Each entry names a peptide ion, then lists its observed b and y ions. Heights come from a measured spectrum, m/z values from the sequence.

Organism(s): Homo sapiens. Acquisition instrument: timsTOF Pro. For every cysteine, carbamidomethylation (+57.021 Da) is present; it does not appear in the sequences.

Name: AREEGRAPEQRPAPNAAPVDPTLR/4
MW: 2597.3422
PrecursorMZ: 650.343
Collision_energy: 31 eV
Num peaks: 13
350.1803 77 b6^2
385.6988 100 b7^2
399.2294 97 y7^2
486.2307 81 b4
486.3035 64 y4
498.7465 51 b9^2
601.3304 61 y5
640.8264 73 b11^2
700.3988 59 y6
773.3976 81 b14^2
797.4516 38 y7
914.9869 56 y17^2
1318.7114 53 y13

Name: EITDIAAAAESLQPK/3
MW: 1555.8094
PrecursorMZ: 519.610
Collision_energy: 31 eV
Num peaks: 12
244.1656 60 y2
459.2086 100 b4
485.3082 79 y4
572.2926 40 b5
572.3402 56 y5
643.3297 43 b6
701.3828 61 y6
714.3668 72 b7
772.4199 45 y7
843.4570 31 y8
914.4942 50 y9
985.5313 40 y10

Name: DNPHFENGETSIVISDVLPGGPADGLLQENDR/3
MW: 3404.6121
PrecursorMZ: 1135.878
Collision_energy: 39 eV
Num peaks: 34
404.1888 32 y3
614.3018 50 y11^2
614.7469 35 b11^2
642.8126 34 y12^2
661.2900 58 y5
671.2889 46 b12^2
671.3233 33 y13^2
719.8497 55 y14^2
720.8231 74 b13^2
774.3741 27 y6
776.3917 43 y15^2
777.3652 22 b14^2
854.3428 16 b7
878.3947 34 b16^2
887.4581 11 y7
926.9554 37 y18^2
927.9288 35 b17^2
944.4796 42 y8
984.4709 100 b18^2
1061.5081 42 b20^2
1089.5737 50 y21^2
1130.5437 49 y10
1138.5452 71 b22^2
1174.0637 28 b23^2
1227.5964 31 y11
1228.4866 13 b11
1284.6179 25 y12
1341.5706 21 b12
1341.6393 23 y13
1373.1720 41 b27^2
1398.1884 23 y27^2
1437.2013 26 b28^2
1438.6921 17 y14
1558.7440 33 b30^2

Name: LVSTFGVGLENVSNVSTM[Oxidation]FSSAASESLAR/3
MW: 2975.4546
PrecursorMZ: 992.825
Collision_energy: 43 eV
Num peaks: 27
246.1561 23 y2
401.2395 60 b4
446.2302 63 y9^2
446.2722 79 y4
548.3079 59 b5
575.3148 68 y5
605.3293 85 b6
636.7981 50 y12^2
662.3468 66 y6
687.3219 94 y13^2
704.3978 100 b7
733.3839 52 y7
761.4192 34 b8
804.4210 79 y8
874.5033 30 b9
880.9096 64 y17^2
891.4531 49 y9
978.4850 32 y10
987.4653 64 y19^2
1003.5459 7 b10
1117.5887 8 b11
1125.5535 17 y11
1137.0393 75 y22^2
1215.0842 77 y24^2
1216.6572 24 b12
1272.5889 31 y12
1460.6686 7 y14

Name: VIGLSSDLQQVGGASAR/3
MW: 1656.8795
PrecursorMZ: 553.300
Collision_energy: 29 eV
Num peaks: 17
213.1598 56 b2
270.1812 58 b3
333.1881 42 y3
383.2653 58 b4
404.2252 50 y4
461.2467 38 y5
470.2973 76 b5
518.2681 100 y6
557.3293 34 b6
617.3365 36 y7
672.3563 35 b7
745.3951 61 y8
785.4404 30 b8
873.4537 48 y9
913.4989 27 b9
1188.5968 39 y12
1275.6288 32 y13

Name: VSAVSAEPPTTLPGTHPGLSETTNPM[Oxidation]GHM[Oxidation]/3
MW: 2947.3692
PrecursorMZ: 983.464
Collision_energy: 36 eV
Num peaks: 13
357.2133 45 b4
507.1690 35 y4
515.2824 48 b6
644.3250 100 b7
702.3001 37 y13^2
718.2647 31 y6
741.3777 33 b8
898.3906 45 y17^2
939.4782 27 b10
954.9326 17 y18^2
1153.0330 23 y22^2
1217.5543 26 y23^2
1296.5889 28 y25^2

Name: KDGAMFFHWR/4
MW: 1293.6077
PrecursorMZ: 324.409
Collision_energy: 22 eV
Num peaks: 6
244.1292 69 b2
361.1983 72 y2
372.1878 83 b4
498.2572 68 y3
645.3256 100 y4
792.3940 81 y5

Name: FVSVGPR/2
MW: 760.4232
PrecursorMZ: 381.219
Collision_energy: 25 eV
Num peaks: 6
272.1717 12 y2
329.1932 33 y3
334.1761 16 b3
428.2616 12 y4
515.2936 100 y5
614.3621 19 y6

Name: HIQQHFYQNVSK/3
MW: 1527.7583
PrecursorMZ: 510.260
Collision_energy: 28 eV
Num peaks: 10
234.1448 68 y2
333.2133 81 y3
396.2010 70 b6^2
477.7327 77 b7^2
507.2674 30 b4
575.3148 100 y5
598.7834 67 b9^2
644.3263 7 b5
738.3781 17 y6
885.4465 40 y7

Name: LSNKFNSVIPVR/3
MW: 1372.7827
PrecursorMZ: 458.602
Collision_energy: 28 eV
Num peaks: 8
371.2401 76 y3
484.3242 100 y4
530.3191 48 y9^2
583.3926 31 y5
670.4246 52 y6
784.4676 40 y7
890.4730 41 b8
931.5359 36 y8